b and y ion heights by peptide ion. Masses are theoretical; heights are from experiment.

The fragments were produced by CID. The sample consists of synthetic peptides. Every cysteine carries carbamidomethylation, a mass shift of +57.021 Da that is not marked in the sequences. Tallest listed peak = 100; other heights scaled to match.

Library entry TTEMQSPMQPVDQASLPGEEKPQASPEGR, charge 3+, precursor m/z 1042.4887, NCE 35
458.236 = 1 [y4]
463.186 = 2 [b4]
545.268 = 2 [y5]
549.781 = 1 [y10 2+]
591.244 = 3 [b5]
616.305 = 1 [y6]
642.813 = 3 [y12 2+]
678.276 = 6 [b6]
691.339 = 40 [y13 2+]
747.881 = 7 [y14 2+]
791.397 = 7 [y15 2+]
826.916 = 4 [y16 2+]
841.416 = 13 [y8]
890.945 = 2 [y17 2+]
906.370 = 2 [b8]
948.458 = 9 [y18 2+]
969.511 = 4 [y9]
997.993 = 2 [y19 2+]
1034.428 = 2 [b9]
1046.519 = 2 [y20 2+]
1098.554 = 2 [y10]
1110.548 = 5 [y21 2+]
1176.068 = 6 [y22 2+]
1224.595 = 100 [y23 2+]
1227.596 = 1 [y11]
1230.549 = 2 [b11]
1268.111 = 59 [y24 2+]
1332.140 = 10 [y25 2+]
1381.671 = 8 [y13]
1397.660 = 5 [y26 2+]
1462.182 = 2 [y27 2+]
1744.788 = 3 [b16]

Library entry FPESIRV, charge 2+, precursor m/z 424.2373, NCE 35
245.128 = 9 [b2]
274.187 = 3 [y2]
350.703 = 100 [y6 2+]
365.698 = 6 [b6 2+]
374.171 = 13 [b3]
387.271 = 3 [y3]
474.303 = 13 [y4]
603.346 = 33 [y5]
700.399 = 10 [y6]

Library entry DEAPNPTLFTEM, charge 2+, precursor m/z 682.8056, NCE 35
245.077 = 4 [b2]
279.101 = 6 [y2]
316.114 = 8 [b3]
380.149 = 10 [y3]
413.167 = 2 [b4]
527.210 = 74 [b5]
624.262 = 8 [b6]
640.301 = 18 [y5]
725.310 = 12 [b7]
741.349 = 3 [y6]
838.394 = 100 [b8]
952.444 = 2 [y8]
985.463 = 19 [b9]
1049.497 = 13 [y9]
1086.510 = 11 [b10]
1120.534 = 1 [y10]
1215.553 = 12 [b11]

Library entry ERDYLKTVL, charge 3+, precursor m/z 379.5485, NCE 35
132.102 = 22 [y1]
231.170 = 2 [y2]
282.624 = 2 [b4 2+]
287.202 = 3 [y5 2+]
339.166 = 8 [b5 2+]
401.178 = 2 [b3]
460.313 = 19 [y4]
503.272 = 100 [b8 2+]
504.298 = 56 [y8 2+]
564.241 = 4 [b4]
573.397 = 4 [y5]
677.325 = 4 [b5]

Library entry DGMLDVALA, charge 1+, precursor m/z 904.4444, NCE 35
417.180 = 1 [b4]
532.207 = 3 [b5]
631.276 = 13 [b6]
702.313 = 33 [b7]
732.396 = 2 [y7]
789.417 = 1 [y8]
815.397 = 100 [b8]

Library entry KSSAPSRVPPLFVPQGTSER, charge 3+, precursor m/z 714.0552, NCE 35
339.164 = 1 [y6 2+]
357.698 = 2 [b7 2+]
374.203 = 1 [b4]
387.691 = 29 [y7 2+]
437.225 = 3 [y8 2+]
455.759 = 2 [b9 2+]
492.241 = 2 [y4]
504.285 = 2 [b10 2+]
549.263 = 11 [y5]
558.288 = 3 [b6]
560.827 = 11 [b11 2+]
567.301 = 2 [y10 2+]
615.828 = 4 [y11 2+]
634.362 = 29 [b12 2+]
664.354 = 17 [y12 2+]
677.321 = 6 [y6]
683.896 = 83 [b13 2+]
732.422 = 2 [b14 2+]
774.374 = 77 [y7]
791.939 = 2 [y14 2+]
796.451 = 4 [b15 2+]
813.458 = 6 [b8]
824.962 = 3 [b16 2+]
835.455 = 2 [y15 2+]
873.442 = 8 [y8]
875.486 = 3 [b17 2+]
883.981 = 37 [y16 2+]
910.510 = 3 [b9]
919.500 = 10 [y17 2+]
963.016 = 33 [y18 2+]
983.523 = 8 [b19 2+]
1006.532 = 100 [y19 2+]
1007.563 = 36 [b10]
1020.511 = 6 [y9]
1120.647 = 3 [b11]
1133.595 = 1 [y10]
1230.648 = 1 [y11]
1267.716 = 4 [b12]
1327.700 = 2 [y12]
1366.784 = 10 [b13]

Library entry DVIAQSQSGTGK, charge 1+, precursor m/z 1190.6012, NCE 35
362.203 = 5 [y4]
399.224 = 8 [b4]
449.235 = 37 [y5]
527.282 = 9 [b5]
577.294 = 16 [y6]
614.314 = 13 [b6]
664.326 = 89 [y7]
742.373 = 7 [b7]
792.385 = 28 [y8]
829.405 = 19 [b8]
863.422 = 100 [y9]
886.427 = 3 [b9]
976.506 = 48 [y10]
987.474 = 10 [b10]
1044.496 = 7 [b11]
1075.574 = 70 [y11]

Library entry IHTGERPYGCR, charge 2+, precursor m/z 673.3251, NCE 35
251.150 = 35 [b2]
335.150 = 3 [y2]
347.685 = 3 [b6 2+]
352.198 = 7 [b3]
392.171 = 4 [y3]
404.698 = 8 [y6 2+]
409.219 = 2 [b4]
506.254 = 5 [b9 2+]
538.262 = 19 [b5]
548.254 = 20 [y9 2+]
555.234 = 7 [y4]
586.269 = 14 [b10 2+]
616.783 = 20 [y10 2+]
652.287 = 100 [y5]
694.363 = 29 [b6]
791.416 = 8 [b7]
808.388 = 34 [y6]
937.431 = 5 [y7]
954.479 = 6 [b8]
994.452 = 6 [y8]
1095.500 = 3 [y9]
1171.531 = 13 [b10]

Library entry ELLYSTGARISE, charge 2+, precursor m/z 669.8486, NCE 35
235.092 = 24 [y2]
243.134 = 14 [b2]
348.177 = 9 [y3]
356.218 = 22 [b3]
367.196 = 6 [y7 2+]
410.712 = 5 [y8 2+]
492.243 = 11 [y9 2+]
496.264 = 12 [b9 2+]
504.278 = 35 [y4]
519.281 = 19 [b4]
548.785 = 28 [y10 2+]
552.806 = 13 [b10 2+]
575.315 = 18 [y5]
596.322 = 45 [b11 2+]
605.327 = 14 [y11 2+]
606.313 = 15 [b5]
632.336 = 59 [y6]
707.361 = 10 [b6]
733.384 = 42 [y7]
764.383 = 7 [b7]
820.416 = 100 [y8]
835.420 = 8 [b8]
983.479 = 80 [y9]
991.521 = 32 [b9]
1096.563 = 24 [y10]
1104.605 = 56 [b10]
1191.637 = 10 [b11]

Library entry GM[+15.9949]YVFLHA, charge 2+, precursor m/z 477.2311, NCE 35
205.064 = 33 [b2]
227.114 = 18 [y2]
340.198 = 15 [y3]
368.127 = 39 [b3]
375.203 = 3 [y6 2+]
432.707 = 24 [b7 2+]
448.720 = 82 [y7 2+]
467.196 = 94 [b4]
487.266 = 57 [y4]
586.335 = 41 [y5]
614.264 = 7 [b5]
727.348 = 12 [b6]
749.398 = 100 [y6]

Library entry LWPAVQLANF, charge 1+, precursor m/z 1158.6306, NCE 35
464.250 = 5 [y4]
567.329 = 5 [b5]
592.309 = 8 [y5]
691.377 = 3 [y6]
695.388 = 14 [b6]
762.414 = 1 [y7]
808.472 = 22 [b7]
859.467 = 100 [y8]
879.509 = 37 [b8]
993.552 = 16 [b9]
1045.547 = 2 [y9]

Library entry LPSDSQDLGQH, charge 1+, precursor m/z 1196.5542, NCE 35
341.157 = 1 [y3]
413.203 = 2 [b4]
454.241 = 14 [y4]
569.268 = 13 [y5]
628.294 = 6 [b6]
697.326 = 4 [y6]
743.321 = 32 [b7]
784.358 = 54 [y7]
856.405 = 21 [b8]
899.385 = 23 [y8]
913.426 = 8 [b9]
986.417 = 100 [y9]
1041.485 = 74 [b10]
1083.470 = 16 [y10]

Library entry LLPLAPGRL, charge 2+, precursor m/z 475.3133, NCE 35
227.175 = 3 [b2]
362.229 = 100 [y7 2+]
442.277 = 5 [y4]
508.349 = 4 [b5]
513.314 = 2 [y5]
723.451 = 8 [y7]

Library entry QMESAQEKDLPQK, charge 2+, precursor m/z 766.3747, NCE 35
372.224 = 53 [y3]
485.308 = 100 [y4]
572.304 = 27 [y10 2+]
600.335 = 20 [y5]
636.825 = 13 [y11 2+]
693.322 = 20 [b12 2+]
702.345 = 13 [y12 2+]
728.430 = 27 [y6]
857.473 = 13 [y7]
985.531 = 13 [y8]
1047.441 = 53 [b9]
1056.568 = 13 [y9]
1143.600 = 47 [y10]
1160.525 = 33 [b10]
1272.643 = 7 [y11]